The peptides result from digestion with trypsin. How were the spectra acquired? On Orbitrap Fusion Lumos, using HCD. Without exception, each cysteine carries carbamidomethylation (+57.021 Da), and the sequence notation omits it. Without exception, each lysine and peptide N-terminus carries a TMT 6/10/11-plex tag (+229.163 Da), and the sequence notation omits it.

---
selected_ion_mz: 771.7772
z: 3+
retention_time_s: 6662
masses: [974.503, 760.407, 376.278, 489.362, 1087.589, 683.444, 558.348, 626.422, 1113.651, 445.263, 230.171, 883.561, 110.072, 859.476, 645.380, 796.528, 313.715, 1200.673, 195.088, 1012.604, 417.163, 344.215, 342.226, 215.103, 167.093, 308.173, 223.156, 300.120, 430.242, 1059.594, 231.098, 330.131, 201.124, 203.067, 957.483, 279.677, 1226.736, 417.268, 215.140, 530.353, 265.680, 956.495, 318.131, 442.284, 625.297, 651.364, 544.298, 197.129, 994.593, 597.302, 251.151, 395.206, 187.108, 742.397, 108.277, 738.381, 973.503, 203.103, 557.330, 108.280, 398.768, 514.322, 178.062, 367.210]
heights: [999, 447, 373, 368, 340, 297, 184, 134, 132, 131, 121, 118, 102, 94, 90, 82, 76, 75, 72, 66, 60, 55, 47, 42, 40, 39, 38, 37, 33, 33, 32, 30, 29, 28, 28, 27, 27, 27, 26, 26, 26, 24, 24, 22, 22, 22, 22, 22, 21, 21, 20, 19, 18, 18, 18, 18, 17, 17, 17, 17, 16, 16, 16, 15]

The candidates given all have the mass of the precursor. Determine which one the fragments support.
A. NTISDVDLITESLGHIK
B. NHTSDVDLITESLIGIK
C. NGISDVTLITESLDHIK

Answer: A (NTISDVDLITESLGHIK). For the b and y ions, the match counts are 23 for A, 3 for B and 6 for C.

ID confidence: 0.99
Interpreted peaks: imm(H) at 110.072; internal-GH-CO at 167.093; internal-DV-CO at 187.108; internal-GH at 195.088; internal-TI-H2O at 197.129; internal-IS at 201.124; internal-SD at 203.067; internal-TE-CO at 203.103; internal-DV at 215.103; internal-TI at 215.140; internal-HI-CO at 223.156; intact tag at 230.171; internal-TE at 231.098; internal-HI at 251.151; internal-TES-H2O at 300.120; internal-LGH at 308.173; y3 2+ at 313.715; internal-TES at 318.131; internal-DVD at 330.131; y4 2+ at 342.226; b1 at 344.215; y1 at 376.278; internal-SLGH at 395.206; y5 2+ at 398.768; internal-SDVD at 417.163; a2 at 417.268; y6 2+ at 442.284; b2 at 445.263; y2 at 489.362; a3 at 530.353; y8 2+ at 557.330; b3 at 558.348; y3 at 626.422; b4 at 645.380; y4 at 683.444; b5-H2O at 742.397; b5 at 760.407; y5 at 796.528; b6 at 859.476; y6 at 883.561; b7-H2O at 956.495; b7-NH3 at 957.483; b7 at 974.503; y7-H2O at 994.593; y7 at 1012.604; a8 at 1059.594; b8 at 1087.589; y8 at 1113.651; b9 at 1200.673; y9 at 1226.736